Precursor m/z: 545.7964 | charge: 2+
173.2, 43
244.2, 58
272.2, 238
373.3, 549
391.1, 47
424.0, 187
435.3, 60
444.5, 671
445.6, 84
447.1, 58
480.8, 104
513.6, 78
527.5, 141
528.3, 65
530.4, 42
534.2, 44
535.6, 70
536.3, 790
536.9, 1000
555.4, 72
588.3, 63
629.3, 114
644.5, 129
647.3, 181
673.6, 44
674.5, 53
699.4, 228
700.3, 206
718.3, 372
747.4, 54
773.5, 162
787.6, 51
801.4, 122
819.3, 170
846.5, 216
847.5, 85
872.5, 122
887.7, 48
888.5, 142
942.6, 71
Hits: {"AFVESIATPR": "99%"}
Modifications: none
Mass error: -3.3 ppm
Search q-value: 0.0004
Neutral mass: 1089.578 Da
Order not shown by the fragments: A1-F2, P9-R10
Labelled peaks:
* 272.2 = y2
* 373.3 = y3
* 444.5 = y4
* 445.6 = y4 M+1
* 447.1 = b4
* 534.2 = b5
* 536.9 = prec-H2O++
* 629.3 = b6-H2O
* 644.5 = y6
* 647.3 = b6
* 718.3 = b7
* 773.5 = y7
* 801.4 = b8-H2O
* 819.3 = b8
* 872.5 = y8
* 888.5 = a9

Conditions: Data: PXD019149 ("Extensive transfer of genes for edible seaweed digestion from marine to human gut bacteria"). The sample was obtained from Bacteroides thetaiotaomicron. Recorded for this sample: strain: 3731. Cleavage enzyme: trypsin. Acquired on LTQ Orbitrap Classic with CID. Fragment m/z values are accurate only to about 0.5.